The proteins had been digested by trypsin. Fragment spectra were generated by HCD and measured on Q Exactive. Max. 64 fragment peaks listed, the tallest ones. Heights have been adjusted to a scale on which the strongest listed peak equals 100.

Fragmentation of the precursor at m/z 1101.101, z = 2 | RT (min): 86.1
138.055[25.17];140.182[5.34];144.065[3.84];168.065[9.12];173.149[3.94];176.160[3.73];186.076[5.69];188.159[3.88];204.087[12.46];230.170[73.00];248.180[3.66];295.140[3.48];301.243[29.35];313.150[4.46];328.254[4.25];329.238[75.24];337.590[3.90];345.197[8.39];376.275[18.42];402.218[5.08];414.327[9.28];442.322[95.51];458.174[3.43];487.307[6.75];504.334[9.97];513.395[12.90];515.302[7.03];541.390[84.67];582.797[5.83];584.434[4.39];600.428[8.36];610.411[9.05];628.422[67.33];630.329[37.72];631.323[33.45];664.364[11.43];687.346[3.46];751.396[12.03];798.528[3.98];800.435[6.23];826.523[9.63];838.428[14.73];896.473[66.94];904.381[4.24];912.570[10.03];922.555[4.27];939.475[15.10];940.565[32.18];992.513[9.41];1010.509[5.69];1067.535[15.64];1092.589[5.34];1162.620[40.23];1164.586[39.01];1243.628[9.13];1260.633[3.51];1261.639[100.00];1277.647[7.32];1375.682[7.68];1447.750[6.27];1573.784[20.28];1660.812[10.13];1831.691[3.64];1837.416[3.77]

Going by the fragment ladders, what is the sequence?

Neutral precursor mass: 2200.187 Da, from m/z 1101.101 at charge 2+.

Stepping through the y ions from the C-terminus, beginning from water plus a proton (19.018):
y1 376.275: +357.257 = K(+229.16)
y2 504.334: +128.059 = Q
y3 664.364: +160.030 = C(+57.02)
y4 751.396: +87.032 = S
y5 838.428: +87.032 = S
y6 939.475: +101.047 = T
y7 1010.509: +71.034 = A
y8 1067.535: +57.026 = G
y9 1164.586: +97.051 = P
y10 1261.639: +97.053 = P
y11 1375.682: +114.043 = N
y13 1573.784: +198.102 = maybe P + T; order not shown
y14 1660.812: +87.028 = S
Subtracting the last y ion from MH+: 540.38 = an unresolved gap

b ions: N-terminus first, starting mass one proton (1.007):
b1 329.238: +328.231 = V with the terminal +229.16
b2 442.322: +113.084 = L/I
b3 541.390: +99.068 = V
b4 628.422: +87.032 = S
b6 826.523: +198.101 = maybe P + T; order not shown
b7 940.565: +114.042 = N

Together the steps give [TMT6plex]-VLVS(198.101 Da)NPPGATSSC[Carbamidomethyl]QK[TMT6plex], with each open stretch written as its mass. Each L may be isoleucine.

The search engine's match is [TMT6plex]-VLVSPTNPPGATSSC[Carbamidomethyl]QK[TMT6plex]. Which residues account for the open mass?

Gap 198.101 -> PT (198.100)
Peptide mass: 2200.193 Da (calculated).

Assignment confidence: firm, 99%
Marked peaks:
- 230.17: cleaved tag
- 295.14: PTN-H2O internal
- 301.24: a1
- 313.15: PTN internal
- 329.24: b1
- 376.28: y1
- 414.33: a2
- 442.32: b2
- 487.31: y2-NH3
- 504.33: y2
- 513.40: a3
- 541.39: b3
- 582.80: y9++
- 600.43: a4
- 610.41: b4-H2O
- 628.42: b4
- 631.32: y10++
- 664.36: y3
- 751.40: y4
- 798.53: a6
- 826.52: b6
- 838.43: y5
- 912.57: a7
- 922.56: b7-H2O
- 939.48: y6
- 940.57: b7
- 1010.51: y7
- 1067.54: y8
- 1092.59: prec-NH3++
- 1164.59: y9
- 1243.63: y10-H2O
- 1261.64: y10
- 1375.68: y11
- 1573.78: y13
- 1660.81: y14